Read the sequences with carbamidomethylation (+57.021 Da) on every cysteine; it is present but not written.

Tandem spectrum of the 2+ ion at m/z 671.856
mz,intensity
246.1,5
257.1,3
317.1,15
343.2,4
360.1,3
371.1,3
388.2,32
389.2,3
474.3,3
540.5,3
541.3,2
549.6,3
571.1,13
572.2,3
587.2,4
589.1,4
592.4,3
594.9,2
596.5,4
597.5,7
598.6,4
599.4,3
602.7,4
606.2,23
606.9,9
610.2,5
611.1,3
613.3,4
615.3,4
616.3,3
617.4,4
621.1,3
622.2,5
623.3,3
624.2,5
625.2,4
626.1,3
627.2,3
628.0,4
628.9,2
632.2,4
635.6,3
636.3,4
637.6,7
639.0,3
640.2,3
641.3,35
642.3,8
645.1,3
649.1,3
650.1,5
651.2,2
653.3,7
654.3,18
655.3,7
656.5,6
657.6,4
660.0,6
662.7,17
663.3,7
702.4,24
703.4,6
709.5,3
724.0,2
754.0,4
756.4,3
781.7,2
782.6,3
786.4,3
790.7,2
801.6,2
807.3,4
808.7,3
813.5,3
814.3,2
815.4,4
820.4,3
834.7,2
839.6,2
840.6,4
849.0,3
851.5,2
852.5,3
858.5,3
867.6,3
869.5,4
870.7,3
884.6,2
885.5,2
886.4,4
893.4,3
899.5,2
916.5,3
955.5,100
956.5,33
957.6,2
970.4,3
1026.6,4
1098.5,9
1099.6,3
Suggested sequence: MNAAPGVDLTQLL (confident, 99%)
Mods: none
Elemental formula: C58H99N15O19S
Bond coverage: 10 of 12
Source protein: Keratin, type I cytoskeletal 10 (KRT10, P13645)
Residues: 306-318
Measured neutral mass: 1341.697 Da
Cleavage: one end was not made by the enzyme
Order not shown by the fragments: M1-N2
Peak identities: 474.3 -> y4, 702.4 -> y6 +DL, 801.6 -> y7 +V, 858.5 -> y8 +G, 955.5 -> y9 +P, 1026.6 -> y10 +A, 246.1 -> b2 +MN, 317.1 -> b3 +A, 388.2 -> b4 +A, 641.3 -> b7 +PGV, 756.4 -> b8 +D, 869.5 -> b9 +L, 970.4 -> b10 +T, 1098.5 -> b11 +Q, 371.1 -> b4-NH3, 624.2 -> b7-NH3, 851.5 -> b9-H2O, 360.1 -> a4, 662.7 -> precursor-H2O++, 389.2 -> b4 iso1, 642.3 -> b7 iso1, 703.4 -> y6 iso1, 956.5 -> y9 iso1, 1099.6 -> b11 iso1

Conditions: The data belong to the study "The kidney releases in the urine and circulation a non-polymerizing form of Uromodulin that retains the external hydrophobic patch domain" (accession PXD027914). The origin of the sample is Homo sapiens. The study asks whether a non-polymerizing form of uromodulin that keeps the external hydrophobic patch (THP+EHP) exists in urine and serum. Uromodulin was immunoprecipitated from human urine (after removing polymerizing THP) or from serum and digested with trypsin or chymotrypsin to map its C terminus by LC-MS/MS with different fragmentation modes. Experimental condition: method: Orbitrap Fusion Lumos, chymotrypsin digest, CID. Digestion protease: chymotrypsin. Fragment ions were generated by CID. Fragment masses are of low resolution, good to about 0.5 m/z.